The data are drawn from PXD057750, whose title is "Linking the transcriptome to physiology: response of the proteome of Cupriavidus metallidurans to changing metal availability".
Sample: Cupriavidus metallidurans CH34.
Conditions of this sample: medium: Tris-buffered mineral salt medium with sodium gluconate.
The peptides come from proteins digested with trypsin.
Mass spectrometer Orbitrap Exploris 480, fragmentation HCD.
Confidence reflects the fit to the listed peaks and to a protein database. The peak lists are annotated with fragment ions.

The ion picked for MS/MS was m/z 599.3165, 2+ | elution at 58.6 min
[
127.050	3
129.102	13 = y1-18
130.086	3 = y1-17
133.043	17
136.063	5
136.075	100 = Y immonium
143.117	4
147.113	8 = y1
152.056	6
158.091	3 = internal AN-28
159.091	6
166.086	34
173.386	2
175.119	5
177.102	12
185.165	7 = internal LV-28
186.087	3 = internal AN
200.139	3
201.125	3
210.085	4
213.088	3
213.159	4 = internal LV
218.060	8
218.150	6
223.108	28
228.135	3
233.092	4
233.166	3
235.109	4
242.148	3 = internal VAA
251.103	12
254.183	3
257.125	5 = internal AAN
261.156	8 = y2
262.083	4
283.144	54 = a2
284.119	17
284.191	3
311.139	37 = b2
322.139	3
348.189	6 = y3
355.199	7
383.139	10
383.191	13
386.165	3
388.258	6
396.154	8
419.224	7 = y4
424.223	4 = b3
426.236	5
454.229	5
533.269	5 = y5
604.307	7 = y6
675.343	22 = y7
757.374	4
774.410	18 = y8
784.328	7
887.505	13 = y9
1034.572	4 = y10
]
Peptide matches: {"YFLVAANASNK": "confident, 99%"}
Mods: none; Elemental formula: C55H84N14O16; Calculated monoisotopic mass: 1196.6190 Da; Precursor error: -0.4 ppm; Intensity explained: 55%; Cleavages seen: 10 of 10; Protein: Nitrite reductase (nirS, Q1LII2); Position in protein: 342-352; Organism: Cupriavidus metallidurans; Observed mass: 1196.618 Da